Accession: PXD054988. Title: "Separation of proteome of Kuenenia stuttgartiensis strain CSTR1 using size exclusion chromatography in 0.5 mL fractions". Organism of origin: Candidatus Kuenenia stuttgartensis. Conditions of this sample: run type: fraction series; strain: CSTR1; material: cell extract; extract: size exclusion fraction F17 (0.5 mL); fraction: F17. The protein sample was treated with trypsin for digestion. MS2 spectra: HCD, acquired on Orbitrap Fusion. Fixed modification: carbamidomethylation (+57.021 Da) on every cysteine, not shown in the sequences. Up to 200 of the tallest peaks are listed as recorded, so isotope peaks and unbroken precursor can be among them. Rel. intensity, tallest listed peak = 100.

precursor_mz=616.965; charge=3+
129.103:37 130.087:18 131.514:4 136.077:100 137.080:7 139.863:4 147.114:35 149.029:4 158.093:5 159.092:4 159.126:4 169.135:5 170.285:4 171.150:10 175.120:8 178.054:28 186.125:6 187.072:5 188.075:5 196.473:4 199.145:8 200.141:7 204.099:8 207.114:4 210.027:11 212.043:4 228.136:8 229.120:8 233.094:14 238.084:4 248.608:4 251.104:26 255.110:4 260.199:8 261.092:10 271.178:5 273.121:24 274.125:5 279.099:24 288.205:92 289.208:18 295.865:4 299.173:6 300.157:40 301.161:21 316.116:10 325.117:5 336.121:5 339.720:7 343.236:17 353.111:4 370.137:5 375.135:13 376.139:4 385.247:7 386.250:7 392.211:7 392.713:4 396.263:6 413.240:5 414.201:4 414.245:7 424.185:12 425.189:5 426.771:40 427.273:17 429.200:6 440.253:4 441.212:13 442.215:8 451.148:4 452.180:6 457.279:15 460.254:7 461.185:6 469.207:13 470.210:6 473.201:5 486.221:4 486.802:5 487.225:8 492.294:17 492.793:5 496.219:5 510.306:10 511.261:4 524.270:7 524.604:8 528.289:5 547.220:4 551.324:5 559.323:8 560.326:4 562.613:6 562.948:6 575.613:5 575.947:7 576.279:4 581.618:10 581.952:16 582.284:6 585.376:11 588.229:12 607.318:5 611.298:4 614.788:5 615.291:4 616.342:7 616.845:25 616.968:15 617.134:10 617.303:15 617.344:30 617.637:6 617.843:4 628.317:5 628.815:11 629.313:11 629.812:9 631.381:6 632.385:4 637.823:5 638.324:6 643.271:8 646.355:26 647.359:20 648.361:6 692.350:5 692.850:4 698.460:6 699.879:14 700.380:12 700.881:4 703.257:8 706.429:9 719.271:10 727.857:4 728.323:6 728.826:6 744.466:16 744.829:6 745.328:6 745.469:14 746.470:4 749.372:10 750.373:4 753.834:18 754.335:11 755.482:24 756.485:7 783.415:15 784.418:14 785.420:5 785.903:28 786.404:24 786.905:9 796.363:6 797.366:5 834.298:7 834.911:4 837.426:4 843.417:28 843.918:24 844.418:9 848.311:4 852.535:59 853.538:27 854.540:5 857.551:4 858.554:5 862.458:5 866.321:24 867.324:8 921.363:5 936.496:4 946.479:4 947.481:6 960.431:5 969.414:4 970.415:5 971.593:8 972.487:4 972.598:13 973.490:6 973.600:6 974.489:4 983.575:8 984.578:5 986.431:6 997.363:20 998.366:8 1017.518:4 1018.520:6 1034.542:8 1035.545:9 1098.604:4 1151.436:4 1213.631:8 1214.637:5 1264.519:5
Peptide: YDGDGKDDMPGLKNPVK
Estimated confidence: 99%
Modified residues: none | Intensity explained: 44%
Interpreted peaks: y1-H2O (129.103) | y1-NH3 (130.087) | immonium Y (136.077) | immonium Y isotope (137.080) | y1 (147.114) | internal GK (186.125) | a2 (251.104) | b2-H2O (261.092) | b2 (279.099) | b3 (336.121) | y3 (343.236) | internal PGLK (396.263) | y8++ (426.771) | y8++ isotope (427.273) | y4-NH3 (440.253) | b4 (451.148) | y4 (457.279) | y9++ (492.294) | y9++ isotope (492.793) | internal PGLKN (510.306) | y15+++ (524.270) | y15+++ isotope (524.604) | y16+++ (562.613) | y16+++ isotope (562.948) | y5 (585.376) | y11++ (607.318) | precursor-NH3+++ (611.298) | precursor+++ (616.968) | precursor+++ isotope (617.303) | precursor+++ 2nd isotope (617.637) | y6 (698.460) | y13++ (699.879) | y13++ isotope (700.380) | y13++ 2nd isotope (700.881) | b14-H2O++ (744.829) | b14-NH3++ (745.328) | b14++ (753.834) | b14++ isotope (754.335) | y7 (755.482) | y7 isotope (756.485) | y15++ (785.903) | y15++ isotope (786.404) | y15++ 2nd isotope (786.905) | y16-NH3++ (834.911) | y16++ (843.417) | y16++ isotope (843.918) | y16++ 2nd isotope (844.418) | b8-H2O (848.311) | y8 (852.535) | y8 isotope (853.538) | y8 2nd isotope (854.540) | b8 (866.321) | b8 isotope (867.324) | y9 (983.575) | y9 isotope (984.578) | b9 (997.363) | b9 isotope (998.366) | y10 (1098.604) | b11 (1151.436) | y11 (1213.631) | y11 isotope (1214.637) | b12 (1264.519)